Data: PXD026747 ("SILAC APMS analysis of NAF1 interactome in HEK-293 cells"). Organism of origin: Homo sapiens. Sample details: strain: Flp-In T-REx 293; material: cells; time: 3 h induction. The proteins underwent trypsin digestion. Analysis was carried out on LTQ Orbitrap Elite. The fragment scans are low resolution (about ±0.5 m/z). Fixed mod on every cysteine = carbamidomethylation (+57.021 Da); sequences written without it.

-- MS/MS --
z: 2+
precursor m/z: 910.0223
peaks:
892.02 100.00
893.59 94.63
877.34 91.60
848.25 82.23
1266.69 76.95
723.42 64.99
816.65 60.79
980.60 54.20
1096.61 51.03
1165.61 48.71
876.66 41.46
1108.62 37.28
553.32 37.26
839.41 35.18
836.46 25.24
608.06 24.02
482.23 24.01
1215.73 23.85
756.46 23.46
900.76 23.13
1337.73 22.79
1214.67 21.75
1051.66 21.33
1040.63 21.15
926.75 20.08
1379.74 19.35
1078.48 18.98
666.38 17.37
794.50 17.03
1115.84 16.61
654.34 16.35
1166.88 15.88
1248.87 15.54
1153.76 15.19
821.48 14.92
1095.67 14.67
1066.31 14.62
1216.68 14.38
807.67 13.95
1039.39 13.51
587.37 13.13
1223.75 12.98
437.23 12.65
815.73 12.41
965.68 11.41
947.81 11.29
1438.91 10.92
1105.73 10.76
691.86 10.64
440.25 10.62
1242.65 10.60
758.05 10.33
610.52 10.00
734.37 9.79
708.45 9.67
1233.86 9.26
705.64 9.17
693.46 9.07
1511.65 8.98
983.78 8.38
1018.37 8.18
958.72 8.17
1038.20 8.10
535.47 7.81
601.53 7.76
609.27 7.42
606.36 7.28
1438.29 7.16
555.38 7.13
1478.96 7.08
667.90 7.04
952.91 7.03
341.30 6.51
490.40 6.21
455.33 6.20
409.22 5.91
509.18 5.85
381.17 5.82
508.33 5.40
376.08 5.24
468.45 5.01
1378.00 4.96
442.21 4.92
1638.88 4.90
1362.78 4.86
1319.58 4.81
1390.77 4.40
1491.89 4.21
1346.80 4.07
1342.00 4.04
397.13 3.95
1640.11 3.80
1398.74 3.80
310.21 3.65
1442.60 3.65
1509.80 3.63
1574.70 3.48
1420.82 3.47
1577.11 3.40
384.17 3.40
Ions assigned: 893.59 y(9) | 1266.69 y(14) | 723.42 y(7) | 980.60 y(10) | 1096.61 b(13) | 1165.61 y(13) | 1108.62 y(12) | 553.32 y(5) or b(6) | 839.41 b(10) | 836.46 y(8) | 482.23 y(4) | 1337.73 b(16) | 1051.66 y(11) | 1379.74 y(15) | 666.38 y(6) | 654.34 b(7) | 1153.76 b(14) | 821.48 b(10)-H2O | 1438.91 b(17) | 440.25 b(5) | 693.46 b(8)-H2O | 1478.96 y(16) | 341.30 b(4) | 381.17 y(3) | 1638.88 b(19) | 1362.78 y(15)-NH3 | 1491.89 b(18)-H2O | 310.21 y(2) | 1509.80 b(18) | 1420.82 b(17)-H2O
Call: GLVAVITGGASGLGLATAER(+6.02) (prob. 99%)
Bonds covered: 15 of 19; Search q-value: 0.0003; Order not fixed by the main ion series: G1-A4, L15-A16